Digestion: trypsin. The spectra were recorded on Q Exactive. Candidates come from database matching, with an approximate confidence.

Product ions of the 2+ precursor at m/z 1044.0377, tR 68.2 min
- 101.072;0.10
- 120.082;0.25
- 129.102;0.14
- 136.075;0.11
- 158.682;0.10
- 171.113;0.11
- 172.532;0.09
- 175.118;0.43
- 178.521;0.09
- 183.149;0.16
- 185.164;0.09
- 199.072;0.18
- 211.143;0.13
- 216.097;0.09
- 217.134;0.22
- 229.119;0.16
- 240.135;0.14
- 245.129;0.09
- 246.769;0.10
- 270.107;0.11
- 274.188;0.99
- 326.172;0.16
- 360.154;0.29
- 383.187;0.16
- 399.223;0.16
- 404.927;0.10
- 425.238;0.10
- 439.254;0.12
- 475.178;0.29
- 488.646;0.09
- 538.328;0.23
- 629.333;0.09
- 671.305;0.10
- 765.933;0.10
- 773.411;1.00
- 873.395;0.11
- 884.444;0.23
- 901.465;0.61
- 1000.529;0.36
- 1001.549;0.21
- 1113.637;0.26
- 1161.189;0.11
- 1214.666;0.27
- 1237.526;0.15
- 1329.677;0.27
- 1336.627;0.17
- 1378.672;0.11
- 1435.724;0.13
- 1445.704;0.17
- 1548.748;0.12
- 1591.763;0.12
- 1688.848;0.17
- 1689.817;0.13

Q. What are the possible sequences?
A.
* LGIDPFDDTLVQPSSIDVR (99%)

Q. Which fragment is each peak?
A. y7 = 773.411; y2 = 274.188; y8 = 901.465; y1 = 175.118; y9 = 1000.529; internal-DPF = 360.154; internal-DPFD = 475.178; y11 = 1214.666; y12 = 1329.677; y10 = 1113.637; imm F = 120.082; y8-17 = 884.444; internal-PF-28 = 217.134; y15 = 1688.848; internal-ID = 229.119; internal-IDP = 326.172; b4 = 399.223; b2 = 171.113; b8 = 873.395; imm Q = 101.072; internal-PF = 245.129